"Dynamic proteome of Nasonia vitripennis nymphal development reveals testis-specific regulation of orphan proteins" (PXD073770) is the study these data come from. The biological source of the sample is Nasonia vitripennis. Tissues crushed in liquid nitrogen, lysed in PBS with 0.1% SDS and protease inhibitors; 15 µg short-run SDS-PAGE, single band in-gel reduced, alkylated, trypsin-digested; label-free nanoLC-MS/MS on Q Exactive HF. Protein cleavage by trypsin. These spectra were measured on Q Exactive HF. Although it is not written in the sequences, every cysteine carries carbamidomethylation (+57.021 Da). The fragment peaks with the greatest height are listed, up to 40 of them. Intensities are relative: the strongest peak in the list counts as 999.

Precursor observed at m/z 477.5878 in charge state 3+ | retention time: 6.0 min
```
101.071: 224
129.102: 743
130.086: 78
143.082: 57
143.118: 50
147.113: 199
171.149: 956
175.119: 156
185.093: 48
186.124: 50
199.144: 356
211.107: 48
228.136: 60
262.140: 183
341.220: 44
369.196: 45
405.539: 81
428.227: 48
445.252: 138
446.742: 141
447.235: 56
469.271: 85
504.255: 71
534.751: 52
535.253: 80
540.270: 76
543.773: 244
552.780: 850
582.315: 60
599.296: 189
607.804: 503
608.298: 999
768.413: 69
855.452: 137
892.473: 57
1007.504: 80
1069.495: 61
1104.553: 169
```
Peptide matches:
  VVQPDGSTKKEDK	0.99
Mods: none
Chemical formula: C60H103N17O23
Calculated mass: 1429.7413 Da
Precursor error: +0.2 ppm
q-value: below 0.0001
Neutral mass: 1429.742 Da
Order not fixed by the main ion series: G6-E11
Peak identities: 101.071 imm. Q, 129.102 y1-H2O, 130.086 y1-NH3, 147.113 y1, 171.149 a2, 199.144 b2, 228.136 internal VQ, 262.140 y2, 446.742 y8^2+, 504.255 y9^2+, 543.773 y10-H2O^2+, 552.780 y10^2+, 607.804 y11-H2O^2+, 608.298 y11-NH3^2+, 892.473 y8, 1007.504 y9, 1104.553 y10